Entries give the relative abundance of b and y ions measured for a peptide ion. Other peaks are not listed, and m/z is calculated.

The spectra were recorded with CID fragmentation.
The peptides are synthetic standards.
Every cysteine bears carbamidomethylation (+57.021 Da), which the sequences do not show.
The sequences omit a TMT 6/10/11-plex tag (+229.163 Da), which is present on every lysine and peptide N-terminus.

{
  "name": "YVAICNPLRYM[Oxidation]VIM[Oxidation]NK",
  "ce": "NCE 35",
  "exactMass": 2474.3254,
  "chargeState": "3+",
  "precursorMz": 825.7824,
  "moz": [740.403, 863.455, 1159.605, 1160.634],
  "int": [333, 666, 666, 999],
  "label": ["b10^2", "b12^2", "y7", "b8"]
}

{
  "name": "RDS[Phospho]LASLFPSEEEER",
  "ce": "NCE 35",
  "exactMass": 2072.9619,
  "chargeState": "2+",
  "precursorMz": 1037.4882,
  "moz": [304.162, 386.271, 433.204, 438.191, 501.298, 511.725, 526.771, 562.247, 568.267, 600.305, 647.302, 668.297, 691.289, 692.347, 703.844, 756.868, 778.321, 781.381, 787.343, 821.390, 844.856, 852.418, 875.374, 885.911, 939.450, 950.432, 1022.443, 1052.534, 1135.527, 1199.602, 1222.559, 1293.596, 1296.655, 1383.687, 1406.680, 1512.730, 1573.678, 1641.772, 1688.705, 1770.815, 1899.857],
  "int": [80, 110, 90, 20, 579, 10, 40, 140, 20, 160, 20, 50, 100, 70, 30, 40, 80, 60, 40, 60, 100, 240, 999, 140, 559, 200, 440, 60, 230, 450, 320, 270, 40, 10, 190, 70, 450, 60, 50, 50, 110],
  "label": ["y2", "b1", "y3", "y7^2", "b2", "y8^2", "b7^2", "y4", "y9^2", "b8^2", "y11^2", "b3", "y5", "b10^2", "y12^2", "b11^2", "y6", "b4", "y13^2", "b12^2", "y14^2", "b5", "y7", "b13^2", "b6", "b14^2", "y8", "b7", "y9", "b8", "y10", "y11", "b9", "b10", "y12", "b11", "y13", "b12", "y14", "b13", "b14"]
}

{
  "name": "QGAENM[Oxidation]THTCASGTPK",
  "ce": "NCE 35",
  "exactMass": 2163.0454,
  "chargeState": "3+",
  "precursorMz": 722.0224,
  "moz": [358.229, 376.276, 473.328, 525.776, 557.761, 574.376, 594.306, 608.285, 615.330, 631.398, 644.829, 688.300, 767.335, 775.369, 789.467, 795.846, 846.369, 876.408, 894.896, 903.919, 949.497, 977.456, 1050.545, 1114.515],
  "int": [42, 83, 999, 83, 208, 83, 208, 333, 83, 375, 83, 416, 208, 42, 291, 42, 375, 83, 83, 83, 333, 83, 291, 83],
  "label": ["b1", "y1", "y2", "y8^2", "b8^2", "y3", "y9^2", "b9^2", "b4", "y4", "y10^2", "b10^2", "b12^2", "y12^2", "y6", "b13^2", "b14^2", "b6", "b15^2", "y15^2", "y7", "b7", "y8", "b8"]
}

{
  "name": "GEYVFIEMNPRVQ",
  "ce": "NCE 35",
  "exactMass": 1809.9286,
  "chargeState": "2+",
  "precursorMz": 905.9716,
  "moz": [287.192, 402.246, 416.234, 493.758, 499.299, 579.298, 613.342, 678.366, 698.358, 744.382, 762.879, 783.403, 825.434, 832.937, 873.425, 938.518, 986.509, 1067.561, 1133.577, 1198.602, 1232.646, 1312.645, 1395.709, 1409.697, 1524.752, 1664.867],
  "int": [30, 20, 270, 20, 230, 380, 170, 480, 30, 529, 30, 929, 559, 849, 999, 340, 240, 519, 519, 190, 220, 440, 230, 20, 50, 30],
  "label": ["b1", "y3", "b2", "y8^2", "y4", "b3", "y5", "b4", "y11^2", "y6", "y12^2", "b11^2", "b5", "b12^2", "y7", "b6", "y8", "b7", "y9", "b8", "y10", "b9", "y11", "b10", "y12", "b12"]
}